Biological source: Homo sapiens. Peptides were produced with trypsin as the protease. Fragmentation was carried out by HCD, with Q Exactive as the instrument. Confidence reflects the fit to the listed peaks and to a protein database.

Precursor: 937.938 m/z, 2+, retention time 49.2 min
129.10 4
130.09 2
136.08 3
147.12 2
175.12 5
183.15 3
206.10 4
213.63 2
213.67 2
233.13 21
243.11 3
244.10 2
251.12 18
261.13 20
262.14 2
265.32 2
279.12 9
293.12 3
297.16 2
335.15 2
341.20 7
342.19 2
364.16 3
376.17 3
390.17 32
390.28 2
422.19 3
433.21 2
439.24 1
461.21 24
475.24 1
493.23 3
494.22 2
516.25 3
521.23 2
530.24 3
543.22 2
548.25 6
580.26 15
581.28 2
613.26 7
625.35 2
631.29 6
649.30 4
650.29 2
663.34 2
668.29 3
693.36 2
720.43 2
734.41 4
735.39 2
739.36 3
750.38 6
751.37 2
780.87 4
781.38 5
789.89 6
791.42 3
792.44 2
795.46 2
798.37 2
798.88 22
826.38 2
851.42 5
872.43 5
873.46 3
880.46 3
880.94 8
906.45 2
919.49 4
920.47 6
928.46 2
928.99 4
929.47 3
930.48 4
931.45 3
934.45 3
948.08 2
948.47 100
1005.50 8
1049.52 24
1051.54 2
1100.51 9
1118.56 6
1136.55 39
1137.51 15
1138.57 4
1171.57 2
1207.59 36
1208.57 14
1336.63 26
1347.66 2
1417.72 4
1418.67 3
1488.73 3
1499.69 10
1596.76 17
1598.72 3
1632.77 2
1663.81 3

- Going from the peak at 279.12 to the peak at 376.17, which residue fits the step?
  The distance between the peaks is 97.05, which fits the residue mass of proline (P), 97.05.

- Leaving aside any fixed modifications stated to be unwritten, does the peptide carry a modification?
  Yes, carbamidomethylation on C16.

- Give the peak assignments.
  y1 +R: 175.12
y2 +C(+57.02): 335.15
y3 +S: 422.19
y4 +A: 493.23
y5 +S: 580.26
y7 +GI: 750.38
y8 +T: 851.42
y9 +P: 948.47
y10 +T: 1049.52
y11 +S: 1136.55
y12 +A: 1207.59
y13 +E: 1336.63
y14 +Y: 1499.69
y15 +P: 1596.76
y15(2+): 798.88
b2 +MF: 279.12
b3 +P: 376.17
b5 +YE: 668.29
y9-NH3: 931.45
y11-H2O: 1118.56
y15-H2O(2+): 789.89
b4-H2O: 521.23
a2: 251.12
internal PY-CO: 233.13
internal PY: 261.13
internal YE: 293.12
internal PYE: 390.17
internal PYEA: 461.21
imm. Y: 136.08

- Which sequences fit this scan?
    MFPYEASTPTGISASC(+57.02)R [near certain, 99%]

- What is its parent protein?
  Lamina-associated polypeptide 2, isoforms beta/gamma (TMPO, P42167), residues 348 to 364.